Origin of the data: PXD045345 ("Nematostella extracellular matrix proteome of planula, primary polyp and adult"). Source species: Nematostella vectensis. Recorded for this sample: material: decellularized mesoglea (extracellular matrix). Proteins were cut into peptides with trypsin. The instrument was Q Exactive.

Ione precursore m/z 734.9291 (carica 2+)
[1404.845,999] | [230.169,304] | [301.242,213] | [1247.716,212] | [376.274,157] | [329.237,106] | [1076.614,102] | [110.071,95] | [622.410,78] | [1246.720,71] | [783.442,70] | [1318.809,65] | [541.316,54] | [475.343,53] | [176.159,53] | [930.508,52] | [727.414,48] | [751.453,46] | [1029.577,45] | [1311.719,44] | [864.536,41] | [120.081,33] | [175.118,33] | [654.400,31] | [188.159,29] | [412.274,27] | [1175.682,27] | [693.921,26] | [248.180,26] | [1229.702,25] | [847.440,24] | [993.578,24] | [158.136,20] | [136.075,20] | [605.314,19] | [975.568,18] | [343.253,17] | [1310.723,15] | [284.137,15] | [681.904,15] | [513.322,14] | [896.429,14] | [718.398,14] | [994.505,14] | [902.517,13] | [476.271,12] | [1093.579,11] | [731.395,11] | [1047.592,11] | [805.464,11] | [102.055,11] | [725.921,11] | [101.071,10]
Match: (tmt)-VM(ox)ELEFVK(tmt) (near certain)
Molecular formula: C62[13C]8H115N11[15N]2O18S
Calculated mass: 1467.8413 Da
Precursor error: +1.6 ppm
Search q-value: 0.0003
Organism: Nematostella vectensis
Observed mass: 1467.844 Da
Order not fixed by the main ion series: none
Fragment matches: 102.055 is imm. E | 120.081 is imm. F | 230.169 is cleaved tag | 301.242 is a1+ | 329.237 is b1+ | 376.274 is y1+ | 412.274 is b2-CH4SO+ | 475.343 is y2+ | 476.271 is b2+ | 541.316 is b3-CH4SO+ | 605.314 is b3+ | 622.410 is y3+ | 654.400 is b4-CH4SO+ | 718.398 is b4+ | 725.921 is prec-H2O++ | 751.453 is y4+ | 783.442 is b5-CH4SO+ | 847.440 is b5+ | 864.536 is y5+ | 930.508 is b6-CH4SO+ | 975.568 is y6-H2O+ | 993.578 is y6+ | 994.505 is b6+ | 1029.577 is b7-CH4SO+ | 1076.614 is y7-CH4SO+ | 1093.579 is b7+